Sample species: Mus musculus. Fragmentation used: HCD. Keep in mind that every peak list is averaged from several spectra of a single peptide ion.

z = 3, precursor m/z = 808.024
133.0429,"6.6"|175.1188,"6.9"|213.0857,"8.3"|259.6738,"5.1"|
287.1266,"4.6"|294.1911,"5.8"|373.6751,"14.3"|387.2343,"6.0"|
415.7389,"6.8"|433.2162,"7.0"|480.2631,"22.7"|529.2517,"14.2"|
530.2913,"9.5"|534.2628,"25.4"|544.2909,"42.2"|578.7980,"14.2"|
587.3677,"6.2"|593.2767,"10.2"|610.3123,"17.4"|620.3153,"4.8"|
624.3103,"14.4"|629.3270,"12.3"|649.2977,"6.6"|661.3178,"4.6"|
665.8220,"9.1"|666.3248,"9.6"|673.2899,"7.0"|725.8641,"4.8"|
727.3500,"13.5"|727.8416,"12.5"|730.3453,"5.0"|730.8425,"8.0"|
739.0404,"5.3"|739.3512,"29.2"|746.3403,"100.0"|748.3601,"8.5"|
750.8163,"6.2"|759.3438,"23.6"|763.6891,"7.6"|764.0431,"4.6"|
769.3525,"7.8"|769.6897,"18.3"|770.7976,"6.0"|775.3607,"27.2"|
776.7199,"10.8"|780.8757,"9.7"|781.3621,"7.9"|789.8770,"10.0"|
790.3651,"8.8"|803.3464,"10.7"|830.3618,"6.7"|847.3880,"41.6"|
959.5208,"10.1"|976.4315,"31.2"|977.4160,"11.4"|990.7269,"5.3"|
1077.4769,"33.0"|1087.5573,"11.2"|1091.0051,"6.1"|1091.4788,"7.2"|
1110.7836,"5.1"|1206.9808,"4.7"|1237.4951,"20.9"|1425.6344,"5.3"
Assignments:
m/z 175.1188: y1 +R
m/z 433.2162: y4 +NSG
m/z 534.2628: y5 +T
m/z 649.2977: y6 +D
m/z 746.3403: y7 +P
m/z 373.6751: y7^2
m/z 847.3880: y8 +T
m/z 976.4315: y9 +E
m/z 1077.4769: y10 +T
m/z 1237.4951: y11 +C[+57.0215]
m/z 529.2517: b6^2
m/z 593.2767: b7^2 +Q
m/z 673.2899: b8^2 +C[+57.0215]
m/z 830.3618: y8-17
m/z 587.3677: b3-98
m/z 294.1911: b3-98^2
m/z 387.2343: b4-98^2
m/z 415.7389: b5-98^2
m/z 959.5208: b6-98
m/z 480.2631: b6-98^2
m/z 1087.5573: b7-98
m/z 544.2909: b7-98^2
m/z 624.3103: b8-98^2
m/z 739.3512: b10-98^2
m/z 789.8770: b11-98^2
m/z 775.3607: parent-98^3
m/z 213.0857: int PD
m/z 133.0429: Imm-C(cam)
m/z 790.3651: b11-98^2 13C
Best match: [+144.1021]-TK[+144.1021]S[+79.9663]WGEQC[+57.0215]TETPDTNSGR
Posterior probability: 0.55
Other possibilities: [+144.1021]-T[+79.9663]K[+144.1021]SWGEQC[+57.0215]TETPDTNSGR, probability 0.45
Too few site-determining ions to place the modification firmly.